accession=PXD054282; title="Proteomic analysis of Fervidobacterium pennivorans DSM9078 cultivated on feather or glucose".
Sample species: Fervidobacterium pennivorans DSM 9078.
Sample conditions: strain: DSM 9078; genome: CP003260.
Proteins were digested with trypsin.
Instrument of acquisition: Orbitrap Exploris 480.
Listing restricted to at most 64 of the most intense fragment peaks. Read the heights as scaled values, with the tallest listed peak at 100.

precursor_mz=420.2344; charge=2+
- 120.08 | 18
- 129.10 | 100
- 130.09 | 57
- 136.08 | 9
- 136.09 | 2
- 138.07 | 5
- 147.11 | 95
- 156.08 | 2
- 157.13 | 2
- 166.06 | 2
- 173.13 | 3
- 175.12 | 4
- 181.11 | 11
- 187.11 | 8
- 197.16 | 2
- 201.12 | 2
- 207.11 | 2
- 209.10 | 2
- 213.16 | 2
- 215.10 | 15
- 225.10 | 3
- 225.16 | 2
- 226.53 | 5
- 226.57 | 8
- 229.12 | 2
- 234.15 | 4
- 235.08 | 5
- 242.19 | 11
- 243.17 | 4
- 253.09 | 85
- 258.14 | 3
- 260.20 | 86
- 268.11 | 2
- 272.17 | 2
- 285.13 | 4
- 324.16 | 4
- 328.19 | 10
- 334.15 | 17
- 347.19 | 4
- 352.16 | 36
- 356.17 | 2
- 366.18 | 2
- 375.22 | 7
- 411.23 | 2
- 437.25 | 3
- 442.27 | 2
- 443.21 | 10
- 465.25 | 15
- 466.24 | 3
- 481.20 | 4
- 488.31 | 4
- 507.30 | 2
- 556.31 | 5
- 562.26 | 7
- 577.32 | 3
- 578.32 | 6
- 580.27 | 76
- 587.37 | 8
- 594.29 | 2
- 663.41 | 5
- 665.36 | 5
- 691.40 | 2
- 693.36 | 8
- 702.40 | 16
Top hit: HDVLDLK
Match confidence: 0.99
Modified residues: none | Calculated mass: 838.4549 Da | Matched intensity: 84% | Cleavages seen: 6 of 6 | Protein: Phosphoribosylaminoimidazole-succinocarboxamide synthase (purC, H9UD56) | Taxon: Fervidobacterium pennivorans | Measured neutral mass: 838.454 Da
Assignments: 129.10 -> y1-H2O, 130.09 -> y1-NH3, 147.11 -> y1, 187.11 -> internal DV-CO, 201.12 -> internal LD-CO, 213.16 -> internal VL, 215.10 -> internal DV, 225.10 -> a2, 229.12 -> internal LD, 235.08 -> b2-H2O, 242.19 -> y2-H2O, 243.17 -> y2-NH3, 253.09 -> b2, 260.20 -> y2, 324.16 -> a3, 328.19 -> internal DVL, 334.15 -> b3-H2O, 352.16 -> b3, 375.22 -> y3, 411.23 -> p-H2O^2, 437.25 -> a4, 443.21 -> internal DVLD, 465.25 -> b4, 488.31 -> y4, 562.26 -> b5-H2O, 580.27 -> b5, 587.37 -> y5, 665.36 -> a6, 693.36 -> b6, 702.40 -> y6